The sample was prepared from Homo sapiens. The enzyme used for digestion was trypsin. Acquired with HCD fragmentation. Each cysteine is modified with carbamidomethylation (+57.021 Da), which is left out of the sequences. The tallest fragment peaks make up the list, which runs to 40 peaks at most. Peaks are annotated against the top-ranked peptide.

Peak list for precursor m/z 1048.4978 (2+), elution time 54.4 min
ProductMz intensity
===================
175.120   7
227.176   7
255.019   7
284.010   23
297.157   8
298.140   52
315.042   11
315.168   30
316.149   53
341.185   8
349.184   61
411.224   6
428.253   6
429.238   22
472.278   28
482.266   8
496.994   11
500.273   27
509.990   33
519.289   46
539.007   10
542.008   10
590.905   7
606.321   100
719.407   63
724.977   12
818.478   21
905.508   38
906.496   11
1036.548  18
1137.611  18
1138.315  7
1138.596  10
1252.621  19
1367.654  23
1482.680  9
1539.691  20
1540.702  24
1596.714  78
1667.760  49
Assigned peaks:
y1: 175.120
y3: 349.184
y5: 519.289
y6: 606.321
y7: 719.407
y8: 818.478
y9: 905.508
y10: 1036.548
y11: 1137.611
y12: 1252.621
y13: 1367.654
y14: 1482.680
y15: 1539.691
y16: 1596.714
y17: 1667.760
b3: 316.149
b4: 429.238
b5: 500.273
b3-H2O: 298.140
b4-H2O: 411.224
b5-H2O: 482.266
a5: 472.278
LL internal: 227.176
y15 iso1: 1540.702
First choice: N[Deamidated]SLLAGGDDDTMSVISGISSR [99%]
Modified residues: deamidation on N1
Chemical formula: C84H142N24O36S
Theoretical neutral mass: 2094.9739 Da
Species: Homo sapiens
Precursor neutral mass: 2094.981 Da